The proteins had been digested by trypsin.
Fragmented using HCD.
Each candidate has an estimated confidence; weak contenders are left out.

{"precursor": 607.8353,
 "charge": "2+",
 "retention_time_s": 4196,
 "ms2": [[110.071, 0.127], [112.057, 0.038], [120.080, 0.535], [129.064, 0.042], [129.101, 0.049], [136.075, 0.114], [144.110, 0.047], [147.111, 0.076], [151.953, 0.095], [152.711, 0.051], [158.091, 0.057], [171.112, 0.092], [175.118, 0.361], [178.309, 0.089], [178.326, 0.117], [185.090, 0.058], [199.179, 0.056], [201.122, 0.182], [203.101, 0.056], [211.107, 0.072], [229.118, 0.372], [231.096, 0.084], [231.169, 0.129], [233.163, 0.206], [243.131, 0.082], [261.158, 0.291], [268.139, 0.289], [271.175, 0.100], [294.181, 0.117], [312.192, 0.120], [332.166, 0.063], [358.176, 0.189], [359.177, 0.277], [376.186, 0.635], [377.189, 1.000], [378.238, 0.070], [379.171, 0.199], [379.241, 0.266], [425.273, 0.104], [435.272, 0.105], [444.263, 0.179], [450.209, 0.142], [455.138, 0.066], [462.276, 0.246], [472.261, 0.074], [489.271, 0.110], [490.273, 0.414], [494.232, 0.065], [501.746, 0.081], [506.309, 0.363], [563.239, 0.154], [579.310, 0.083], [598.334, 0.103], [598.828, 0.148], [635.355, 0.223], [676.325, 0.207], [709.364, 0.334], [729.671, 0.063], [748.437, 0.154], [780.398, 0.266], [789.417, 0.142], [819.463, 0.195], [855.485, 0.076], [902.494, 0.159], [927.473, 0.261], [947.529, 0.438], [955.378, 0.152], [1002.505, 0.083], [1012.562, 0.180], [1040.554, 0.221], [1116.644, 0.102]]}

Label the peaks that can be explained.
175.118	y1
435.272	y3
506.309	y4
635.355	y5
748.437	y6
819.463	y7
947.529	y8
268.139	b2
709.364	b6
780.398	b7
927.473	b8
1040.554	b9
158.091	y1-NH3
271.175	y2-NH3
379.171	b3-NH3
450.209	b4-NH3
1012.562	a9
598.828	p-H2O^2
120.080	immonium F

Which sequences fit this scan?
[-17.0265]-QRQALEAFLR (prob. 0.99)

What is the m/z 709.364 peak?
m/z 709.364: b6, the first 6 residues (QRQALE), charge 1+.

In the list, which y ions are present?
y1, y3, y4, y5, y6, y7 and y8.

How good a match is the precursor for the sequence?
From the calculated m/z, 607.8357, an error of -0.6 ppm follows.